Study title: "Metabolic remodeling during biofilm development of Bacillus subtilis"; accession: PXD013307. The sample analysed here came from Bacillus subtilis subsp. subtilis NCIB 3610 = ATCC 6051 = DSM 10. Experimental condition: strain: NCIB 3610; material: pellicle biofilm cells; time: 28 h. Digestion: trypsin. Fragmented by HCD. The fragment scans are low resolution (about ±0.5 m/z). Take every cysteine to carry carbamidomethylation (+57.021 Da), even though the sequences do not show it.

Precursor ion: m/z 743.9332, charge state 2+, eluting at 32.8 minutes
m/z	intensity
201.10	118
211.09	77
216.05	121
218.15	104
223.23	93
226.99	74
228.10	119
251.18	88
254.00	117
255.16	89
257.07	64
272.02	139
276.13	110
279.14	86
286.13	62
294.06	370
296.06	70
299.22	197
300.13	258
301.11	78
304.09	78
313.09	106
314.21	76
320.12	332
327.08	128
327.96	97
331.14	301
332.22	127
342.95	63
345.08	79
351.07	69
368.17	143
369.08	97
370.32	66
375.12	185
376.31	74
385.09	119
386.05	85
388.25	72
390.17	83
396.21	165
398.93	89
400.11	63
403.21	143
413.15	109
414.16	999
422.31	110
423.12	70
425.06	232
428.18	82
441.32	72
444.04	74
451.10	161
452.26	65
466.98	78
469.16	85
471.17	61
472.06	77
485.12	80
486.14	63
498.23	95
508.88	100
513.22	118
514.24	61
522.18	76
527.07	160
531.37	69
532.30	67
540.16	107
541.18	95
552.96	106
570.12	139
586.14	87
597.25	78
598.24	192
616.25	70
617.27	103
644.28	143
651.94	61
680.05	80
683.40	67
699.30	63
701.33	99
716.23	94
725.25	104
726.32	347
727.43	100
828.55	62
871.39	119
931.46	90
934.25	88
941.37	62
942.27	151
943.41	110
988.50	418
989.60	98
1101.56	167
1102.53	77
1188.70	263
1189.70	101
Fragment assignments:
y4 403.21
y5 531.37
y6 644.28
y9 931.46
y10 988.50
y11 1101.56
y12 1188.70
b3 299.22
y2-H2O 257.07
y5-H2O 513.22
b4-H2O 368.17
a5 471.17
b8-H2O or y7-NH3 726.32
y10 iso1 989.60
y11 iso1 1102.53
y12 iso1 1189.70
Candidates, best first:
* GQISLGSTVIQAGKK	99%
Chemical formula: C64H115N19O21 | Precursor error: +0.2 ppm | Intensity explained: 20% | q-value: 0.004 | Source protein: Energy-coupling factor transporter ATP-binding protein EcfA2 (ecfAB, P70970) | Taxon: Bacillus subtilis | Order not shown by the fragments: G1-I3, S7-V9, A12-K15